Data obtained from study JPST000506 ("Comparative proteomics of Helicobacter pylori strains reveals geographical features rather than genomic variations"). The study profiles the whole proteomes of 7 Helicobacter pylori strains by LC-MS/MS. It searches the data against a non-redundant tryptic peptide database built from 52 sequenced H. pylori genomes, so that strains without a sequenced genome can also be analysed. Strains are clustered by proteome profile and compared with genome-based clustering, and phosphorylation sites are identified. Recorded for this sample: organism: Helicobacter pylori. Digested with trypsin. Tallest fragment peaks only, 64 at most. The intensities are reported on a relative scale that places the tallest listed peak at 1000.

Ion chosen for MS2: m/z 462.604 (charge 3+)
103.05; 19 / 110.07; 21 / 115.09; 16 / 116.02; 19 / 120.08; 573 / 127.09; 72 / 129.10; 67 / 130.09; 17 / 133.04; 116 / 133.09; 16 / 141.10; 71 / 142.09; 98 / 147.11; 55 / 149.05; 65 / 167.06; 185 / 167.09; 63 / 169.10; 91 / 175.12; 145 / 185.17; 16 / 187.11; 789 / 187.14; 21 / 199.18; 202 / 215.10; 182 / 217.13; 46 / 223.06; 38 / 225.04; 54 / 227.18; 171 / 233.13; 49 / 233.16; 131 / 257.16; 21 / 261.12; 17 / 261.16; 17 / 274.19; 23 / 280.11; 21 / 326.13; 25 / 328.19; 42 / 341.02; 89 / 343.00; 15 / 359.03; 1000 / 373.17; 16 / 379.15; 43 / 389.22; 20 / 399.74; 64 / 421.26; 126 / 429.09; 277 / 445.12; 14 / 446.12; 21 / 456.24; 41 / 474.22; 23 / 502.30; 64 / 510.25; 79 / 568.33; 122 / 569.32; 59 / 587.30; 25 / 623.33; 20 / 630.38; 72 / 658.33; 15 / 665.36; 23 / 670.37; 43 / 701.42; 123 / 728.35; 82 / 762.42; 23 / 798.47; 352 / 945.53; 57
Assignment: DVILFPAMRPVK
Posterior probability: 99%
PTMs: none | Elemental formula: C65H108N16O15S | Intensity explained: 38% | Bonds covered: 7 of 11 | Source protein: Lysine--tRNA ligase (lysS, P56126) | Position in protein: 481-492 | Species: Helicobacter pylori
Assignments: 187.11 = a2, 120.08 = F immonium, 798.47 = y7, 215.10 = b2, 701.42 = y6, 630.38 = y5, 129.10 = y1-H2O, 399.74 = y7(2+), 945.53 = y8, 147.11 = y1, 328.19 = b3, 456.24 = internal-PAMR, 130.09 = y1-NH3
Further peaks fit a co-eluting peptide: DKETLAC[+57.0215]FFVR [z=3] - 175.12 = y1, 274.19 = y2, 373.17 = b3, 421.26 = y3, 474.22 = b4, 568.33 = y4, 728.35 = y5